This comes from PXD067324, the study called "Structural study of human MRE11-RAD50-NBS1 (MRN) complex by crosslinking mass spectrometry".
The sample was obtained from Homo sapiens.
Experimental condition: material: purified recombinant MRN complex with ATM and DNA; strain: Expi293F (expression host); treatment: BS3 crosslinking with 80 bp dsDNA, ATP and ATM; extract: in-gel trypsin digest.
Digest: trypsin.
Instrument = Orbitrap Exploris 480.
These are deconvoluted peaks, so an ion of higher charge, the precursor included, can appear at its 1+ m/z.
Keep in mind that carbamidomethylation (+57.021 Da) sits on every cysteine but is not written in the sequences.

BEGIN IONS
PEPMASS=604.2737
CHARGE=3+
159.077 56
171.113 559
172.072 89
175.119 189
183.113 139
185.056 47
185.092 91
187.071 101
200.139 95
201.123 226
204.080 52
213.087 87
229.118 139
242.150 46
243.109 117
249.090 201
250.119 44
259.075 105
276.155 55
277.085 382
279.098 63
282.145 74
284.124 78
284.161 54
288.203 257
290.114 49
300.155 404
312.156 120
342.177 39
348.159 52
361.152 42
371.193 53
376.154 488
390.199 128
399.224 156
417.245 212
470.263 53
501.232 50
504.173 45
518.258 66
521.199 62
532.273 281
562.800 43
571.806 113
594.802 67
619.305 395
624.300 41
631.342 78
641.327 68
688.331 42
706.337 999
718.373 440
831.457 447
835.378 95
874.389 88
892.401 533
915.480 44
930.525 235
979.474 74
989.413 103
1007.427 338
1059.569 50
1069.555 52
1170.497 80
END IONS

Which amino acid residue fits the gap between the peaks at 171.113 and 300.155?
The gap is 129.042, which matches glutamate (E), residue mass 129.043.

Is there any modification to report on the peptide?
The answer is no.

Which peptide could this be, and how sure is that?
1) AVEVAGNYDGESSDELR - 99%

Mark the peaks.
159.077 -> int GE-CO, 171.113 -> b2, 172.072 -> int GN, 175.119 -> y1, 187.071 -> int GE, 201.123 -> int VE-CO, 229.118 -> int VE, 243.109 -> int AGN, 279.098 -> int YD, 282.145 -> b3-H2O, 288.203 -> y2, 300.155 -> b3, 342.177 -> int VAGN, 399.224 -> b4, 417.245 -> y3, 470.263 -> b5, 532.273 -> y4, 619.305 -> y5, 624.300 -> b7-NH3, 641.327 -> b7, 688.331 -> y6-H2O, 706.337 -> y6, 835.378 -> y7, 874.389 -> y8-H2O, 892.401 -> y8, 989.413 -> y9-H2O, 1007.427 -> y9, 1170.497 -> y10

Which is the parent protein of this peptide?
Serine-protein kinase ATM (ATM, Q13315), residues 2364 to 2380.